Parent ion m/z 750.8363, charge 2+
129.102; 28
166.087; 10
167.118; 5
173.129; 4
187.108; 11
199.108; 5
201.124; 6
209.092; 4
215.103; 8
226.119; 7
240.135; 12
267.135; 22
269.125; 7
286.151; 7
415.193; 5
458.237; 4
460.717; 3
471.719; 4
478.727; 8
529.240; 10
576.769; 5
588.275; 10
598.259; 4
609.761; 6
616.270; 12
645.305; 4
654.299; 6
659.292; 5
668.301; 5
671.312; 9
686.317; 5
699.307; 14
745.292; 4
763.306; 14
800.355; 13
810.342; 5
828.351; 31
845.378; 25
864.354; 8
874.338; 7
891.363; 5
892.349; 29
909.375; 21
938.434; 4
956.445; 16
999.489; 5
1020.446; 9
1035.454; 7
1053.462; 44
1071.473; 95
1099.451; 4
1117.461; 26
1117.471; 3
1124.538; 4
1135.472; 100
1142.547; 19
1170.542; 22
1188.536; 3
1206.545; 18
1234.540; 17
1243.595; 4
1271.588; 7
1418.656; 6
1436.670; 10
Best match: ERENSM(+15.99)EKDVTF
Confidence: confident, 99%
PTMs: oxidation on M6 | Monoisotopic mass: 1499.6562 Da | Share of listed intensity explained: 62% | Bonds covered: 11 of 11 | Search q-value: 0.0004 | Precursor neutral mass: 1499.658 Da
Explained peaks: {"y1": 166.087, "y2": 267.135, "y11^2": 686.317, "b2": 286.151, "b3": 415.193, "b4": 529.240, "b5": 616.270, "b6": 763.306, "b7": 892.349, "b8": 1020.446, "b9": 1135.472, "b10": 1234.540, "b11^2": 668.301, "b2-NH3": 269.125, "b5-H2O": 598.259, "b6-CH4SO": 699.307, "b6-H2O": 745.292, "b7-CH4SO": 828.351, "b7-H2O": 874.338, "b8-CH4SO": 956.445, "b9-CH4SO": 1071.473, "b9-H2O": 1117.461, "b10-CH4SO": 1170.542, "b11-CH4SO": 1271.588, "b11-H2O^2": 659.292, "a5": 588.275, "a7": 864.354, "a10": 1206.545}

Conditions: Origin (species): Caenorhabditis elegans. Conditions of this sample: strain: syp-4::ha(ie29); gfp::cosa-1(meIs8); genotype: HA-tagged SYP-4, GFP-tagged COSA-1; material: meiotic nuclei from germline; time: young adult (48 hours after L1); medium: peptone-enriched nematode growth medium with E. coli OP50; treatment: bait: anti-HA antibody (SYP-4::HA); extract: anti-HA immunoprecipitation, in-gel digestion. Digest: chymotrypsin.